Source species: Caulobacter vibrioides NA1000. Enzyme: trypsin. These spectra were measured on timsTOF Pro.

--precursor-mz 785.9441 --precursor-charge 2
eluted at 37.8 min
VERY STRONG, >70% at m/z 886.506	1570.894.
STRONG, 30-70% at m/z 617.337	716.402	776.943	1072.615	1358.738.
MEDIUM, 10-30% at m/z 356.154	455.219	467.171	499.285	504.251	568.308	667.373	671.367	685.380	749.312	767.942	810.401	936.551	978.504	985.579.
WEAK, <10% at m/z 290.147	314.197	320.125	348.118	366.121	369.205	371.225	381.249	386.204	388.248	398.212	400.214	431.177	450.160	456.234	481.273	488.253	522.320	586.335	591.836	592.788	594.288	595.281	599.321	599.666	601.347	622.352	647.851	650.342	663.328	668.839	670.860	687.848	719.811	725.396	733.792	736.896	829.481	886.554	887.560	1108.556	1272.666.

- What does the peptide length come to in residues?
  Peptide length = 17 residues.

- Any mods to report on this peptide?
  Nope.

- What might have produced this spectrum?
  VLTGQSVGLVLSGGGAR
Probability: 99%
Runners-up: none in contention

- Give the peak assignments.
  371.225 is b4+ | 400.214 is LTGQ internal | 481.273 is b5-H2O+ | 499.285 is b5+ | 504.251 is y6+ | 568.308 is b6-H2O+ | 591.836 is y13-H2O++ | 599.321 is y7-H2O+ | 617.337 is y7+ | 667.373 is b7-H2O+ | 670.860 is y15-H2O++ | 671.367 is y15-NH3++ | 685.380 is b7+ | 716.402 is y8+ | 725.396 is b8-NH3+ | 776.943 is precursor-H2O++ | 829.481 is y9+ | 886.506 is y10+ | 936.551 is b10-H2O+ | 985.579 is y11+ | 1072.615 is y12+ | 1358.738 is y15+ | 1570.894 is precursor+

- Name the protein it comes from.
  Hybrid CAP effector domain/patatin phospholipase protein (CCNA_02253, A0A0H3C8L6), residues 293 to 309.

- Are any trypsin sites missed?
  No missed sites.

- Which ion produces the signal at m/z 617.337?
  The peak at m/z 617.337 is y7+: the last 7 residues (LSGGGAR), charge 1+.